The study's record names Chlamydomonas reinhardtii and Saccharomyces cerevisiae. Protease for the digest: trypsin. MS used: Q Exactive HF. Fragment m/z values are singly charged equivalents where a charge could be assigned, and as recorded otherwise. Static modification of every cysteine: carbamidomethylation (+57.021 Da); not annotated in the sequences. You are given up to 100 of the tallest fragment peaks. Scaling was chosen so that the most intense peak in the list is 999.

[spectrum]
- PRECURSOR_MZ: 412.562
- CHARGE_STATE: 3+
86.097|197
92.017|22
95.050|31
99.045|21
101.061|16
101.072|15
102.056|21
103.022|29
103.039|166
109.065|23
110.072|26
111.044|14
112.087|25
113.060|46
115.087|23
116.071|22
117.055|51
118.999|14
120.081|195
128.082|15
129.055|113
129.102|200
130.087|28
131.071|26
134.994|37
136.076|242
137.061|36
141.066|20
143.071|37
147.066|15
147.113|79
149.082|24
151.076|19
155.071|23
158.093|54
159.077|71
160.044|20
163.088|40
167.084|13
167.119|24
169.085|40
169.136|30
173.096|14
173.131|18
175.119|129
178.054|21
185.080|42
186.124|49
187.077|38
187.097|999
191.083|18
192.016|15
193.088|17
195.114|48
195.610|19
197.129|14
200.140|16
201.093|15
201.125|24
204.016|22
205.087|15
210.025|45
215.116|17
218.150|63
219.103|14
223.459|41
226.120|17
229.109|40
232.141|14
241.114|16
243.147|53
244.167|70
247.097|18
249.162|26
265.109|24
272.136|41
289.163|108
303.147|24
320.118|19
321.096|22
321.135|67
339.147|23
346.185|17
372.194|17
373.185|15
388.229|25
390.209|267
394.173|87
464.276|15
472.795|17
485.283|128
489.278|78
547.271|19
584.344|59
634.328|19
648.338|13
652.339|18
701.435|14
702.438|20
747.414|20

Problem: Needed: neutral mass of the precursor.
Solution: From (m/z − 1.00728) × 3 we get 1234.664 Da.

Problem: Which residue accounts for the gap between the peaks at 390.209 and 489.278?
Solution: A gap of 99.069 fits valine (V), residue mass 99.068.

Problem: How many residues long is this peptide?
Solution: Number of residues: 12.

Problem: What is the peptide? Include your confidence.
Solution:
  DAGKLVYVTGGR [0.99]

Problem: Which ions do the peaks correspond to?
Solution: 86.097 (immonium L/I), 112.087 (immonium R-NH3), 136.076 (immonium Y), 158.093 (y1-NH3), 159.077 (a2), 173.131 (internal VT-CO), 175.119 (y1), 186.124 (internal GK), 187.097 (y4-NH3(2+)), 195.610 (y4(2+)), 201.125 (internal VT), 215.116 (y2-NH3), 232.141 (y2), 272.136 (y3-NH3), 289.163 (y3), 372.194 (b4), 373.185 (y4-NH3), 390.209 (y4), 489.278 (y5), 584.344 (b6), 634.328 (y6-H2O), 652.339 (y6), 747.414 (b7)

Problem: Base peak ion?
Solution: What appears at m/z 187.097 is y4-NH3(2+), namely the last 4 residues (TGGR), charge 2+ after loss of ammonia.

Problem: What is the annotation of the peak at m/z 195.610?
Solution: For m/z 195.610, the assignment is y4(2+): the last 4 residues (TGGR), charge 2+.

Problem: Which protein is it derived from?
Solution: Small ribosomal subunit protein eS4B (RPS4B, P0CX36, Saccharomyces cerevisiae), residues 176 to 187.